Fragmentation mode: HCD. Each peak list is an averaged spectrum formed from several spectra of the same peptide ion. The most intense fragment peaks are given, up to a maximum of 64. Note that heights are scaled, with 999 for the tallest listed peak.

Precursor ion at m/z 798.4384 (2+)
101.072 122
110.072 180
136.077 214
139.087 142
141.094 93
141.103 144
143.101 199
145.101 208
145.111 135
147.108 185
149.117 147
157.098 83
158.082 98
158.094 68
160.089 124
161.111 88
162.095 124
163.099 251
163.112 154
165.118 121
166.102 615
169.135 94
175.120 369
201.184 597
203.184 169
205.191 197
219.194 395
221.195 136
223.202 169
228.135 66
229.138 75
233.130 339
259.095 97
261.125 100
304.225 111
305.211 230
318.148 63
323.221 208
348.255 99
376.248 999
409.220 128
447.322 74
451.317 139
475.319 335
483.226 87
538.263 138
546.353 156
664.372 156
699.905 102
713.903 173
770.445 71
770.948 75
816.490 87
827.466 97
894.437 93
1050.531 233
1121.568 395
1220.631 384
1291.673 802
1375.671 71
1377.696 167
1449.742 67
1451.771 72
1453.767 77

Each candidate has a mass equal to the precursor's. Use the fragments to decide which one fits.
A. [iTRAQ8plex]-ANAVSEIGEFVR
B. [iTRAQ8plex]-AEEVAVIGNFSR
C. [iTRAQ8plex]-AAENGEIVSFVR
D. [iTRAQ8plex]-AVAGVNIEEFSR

It's D: [iTRAQ8plex]-AVAGVNIEEFSR. Matches among the b and y ions: 3 for A, 4 for B, 3 for C and 11 for D.

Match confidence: 99%
Assignments: y(1)-NH3 158.094; y(1) 175.120; internal-VAG 228.135; cleaved tag 305.211; a(1) 348.255; b(1) 376.248; y(3) 409.220; a(2) 447.322; b(2) 475.319; y(4) 538.263; b(3) 546.353; b(6) 816.490; y(7) 894.437; y(9) 1050.531; y(10) 1121.568; y(11) 1220.631